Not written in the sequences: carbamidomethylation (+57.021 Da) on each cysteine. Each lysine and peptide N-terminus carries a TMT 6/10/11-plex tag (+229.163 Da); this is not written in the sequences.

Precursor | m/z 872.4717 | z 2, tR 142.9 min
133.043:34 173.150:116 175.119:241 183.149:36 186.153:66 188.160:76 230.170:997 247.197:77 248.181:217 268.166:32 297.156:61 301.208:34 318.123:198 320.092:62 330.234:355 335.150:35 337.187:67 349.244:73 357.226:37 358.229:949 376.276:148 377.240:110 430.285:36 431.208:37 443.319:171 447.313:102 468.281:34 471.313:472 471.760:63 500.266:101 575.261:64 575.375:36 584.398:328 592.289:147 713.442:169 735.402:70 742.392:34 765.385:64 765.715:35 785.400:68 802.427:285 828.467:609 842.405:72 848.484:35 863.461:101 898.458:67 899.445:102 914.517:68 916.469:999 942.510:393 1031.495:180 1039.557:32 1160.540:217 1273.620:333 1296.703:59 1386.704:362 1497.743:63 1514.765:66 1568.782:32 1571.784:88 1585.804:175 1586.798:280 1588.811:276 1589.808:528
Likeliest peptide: QIIEDNPLGSLCR
Certainty: fairly confident
Elemental formula: C71[13C]4H127N20[15N]O24S | Precursor mass error: +5.8 ppm | Explained intensity: 71% | Backbone bonds with an ion: 11 of 12 | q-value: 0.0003 | Measured neutral mass: 1742.929 Da | Order taken from the database: G9-S10
Assignments: 175.119 [y1], 335.150 [y2], 592.289 [y5], 802.427 [y7], 916.469 [y8], 1031.495 [y9], 1160.540 [y10], 1273.620 [y11], 1386.704 [y12], 358.229 [b1], 471.313 [b2], 584.398 [b3], 713.442 [b4], 828.467 [b5], 942.510 [b6], 1039.557 [b7], 1296.703 [b10], 318.123 [y2-17], 431.208 [y3-17], 575.261 [y5-17], 785.400 [y7-17], 898.458 [y8-18], 899.445 [y8-17], 330.234 [a1], 443.319 [a2], 914.517 [a6], 863.461 [p-18^2+], 268.166 [int PLG], 468.281 [int PLGSL], 133.043 [imm. C(cam)], 230.170 [tag ion]

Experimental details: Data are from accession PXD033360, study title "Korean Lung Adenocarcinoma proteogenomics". Material from Homo sapiens was analysed. The proteins underwent trypsin digestion. Instrument and fragmentation method: Q Exactive, HCD.